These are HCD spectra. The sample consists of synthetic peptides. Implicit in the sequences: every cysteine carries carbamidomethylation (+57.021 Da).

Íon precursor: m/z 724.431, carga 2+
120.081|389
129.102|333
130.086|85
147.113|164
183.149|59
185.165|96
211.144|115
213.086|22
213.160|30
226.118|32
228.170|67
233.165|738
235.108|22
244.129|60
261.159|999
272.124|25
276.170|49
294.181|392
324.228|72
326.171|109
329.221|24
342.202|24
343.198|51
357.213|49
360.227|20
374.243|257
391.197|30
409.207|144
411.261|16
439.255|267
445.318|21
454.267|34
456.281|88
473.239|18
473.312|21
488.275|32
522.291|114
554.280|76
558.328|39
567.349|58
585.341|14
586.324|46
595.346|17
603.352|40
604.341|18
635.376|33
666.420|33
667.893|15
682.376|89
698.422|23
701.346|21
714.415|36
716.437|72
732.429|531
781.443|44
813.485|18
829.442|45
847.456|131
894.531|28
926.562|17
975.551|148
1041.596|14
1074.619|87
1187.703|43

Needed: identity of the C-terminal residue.
Lysine [K].

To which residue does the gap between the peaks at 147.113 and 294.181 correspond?
The match is phenylalanine (F): gap 147.068, residue mass 147.068.

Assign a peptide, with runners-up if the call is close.
1. LFLVKDPLLDFK (99%)

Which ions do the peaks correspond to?
120.08 = imm. F, 129.10 = y1-H2O, 130.09 = y1-NH3, 147.11 = y1, 183.15 = PL-CO internal, 185.17 = LV-CO internal, 211.14 = PL internal, 213.09 = DP internal, 213.16 = LV internal, 228.17 = VK internal, 233.17 = a2, 244.13 = KD internal, 261.16 = b2, 276.17 = y2-H2O, 294.18 = y2, 324.23 = PLL internal, 326.17 = DPL internal, 342.20 = LLD internal, 343.20 = VKD internal, 360.23 = FLV internal, 374.24 = b3, 391.20 = y3-H2O, 409.21 = y3, 439.26 = DPLL internal, 445.32 = a4, 454.27 = KDPL internal, 456.28 = LVKD internal, 473.31 = b4, 488.28 = y8 2+, 522.29 = y4, 586.32 = PLLDF internal, 635.38 = y5, 667.89 = y11 2+, 698.42 = b6-H2O, 714.42 = y6-H2O, 716.44 = b6, 732.43 = y6, 813.49 = b7, 829.44 = y7-H2O, 847.46 = y7, 926.56 = b8, 975.55 = y8, 1074.62 = y9, 1187.70 = y10